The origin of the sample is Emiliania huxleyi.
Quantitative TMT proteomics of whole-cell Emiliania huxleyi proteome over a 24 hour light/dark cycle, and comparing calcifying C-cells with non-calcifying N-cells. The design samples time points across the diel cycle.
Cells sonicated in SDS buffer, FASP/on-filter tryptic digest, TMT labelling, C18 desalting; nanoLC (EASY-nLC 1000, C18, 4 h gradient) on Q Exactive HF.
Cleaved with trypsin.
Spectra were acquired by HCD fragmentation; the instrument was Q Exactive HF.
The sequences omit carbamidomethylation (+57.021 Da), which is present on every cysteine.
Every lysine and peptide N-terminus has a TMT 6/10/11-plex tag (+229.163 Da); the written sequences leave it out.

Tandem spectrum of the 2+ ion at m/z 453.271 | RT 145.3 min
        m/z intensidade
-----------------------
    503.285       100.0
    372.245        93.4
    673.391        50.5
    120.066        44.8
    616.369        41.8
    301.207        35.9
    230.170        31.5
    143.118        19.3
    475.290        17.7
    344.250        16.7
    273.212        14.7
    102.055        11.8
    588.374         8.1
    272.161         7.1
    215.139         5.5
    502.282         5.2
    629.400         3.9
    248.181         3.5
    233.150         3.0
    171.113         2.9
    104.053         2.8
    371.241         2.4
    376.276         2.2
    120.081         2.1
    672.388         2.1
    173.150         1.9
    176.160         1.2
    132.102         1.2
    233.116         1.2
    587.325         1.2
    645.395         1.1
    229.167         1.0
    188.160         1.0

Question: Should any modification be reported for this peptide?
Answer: No, none.

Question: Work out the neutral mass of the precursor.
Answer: 904.527 Da, from (m/z − 1.00728) × 2.

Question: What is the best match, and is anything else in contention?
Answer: AAMLGIT
Reliability: near certain, 99%

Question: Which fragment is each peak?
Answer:
y1-H2O: 102.055
imm M: 104.053
y1: 120.066
int. LG-CO: 143.118
int. LG: 171.113
y2-H2O: 215.139
tag ion: 230.170
y2: 233.150
y3-H2O: 272.161
a1: 273.212
b1: 301.207
a2: 344.250
b2: 372.245
a3: 475.290
b3: 503.285
y6-H2O: 587.325
a4: 588.374
b4: 616.369
a5: 645.395
b5: 673.391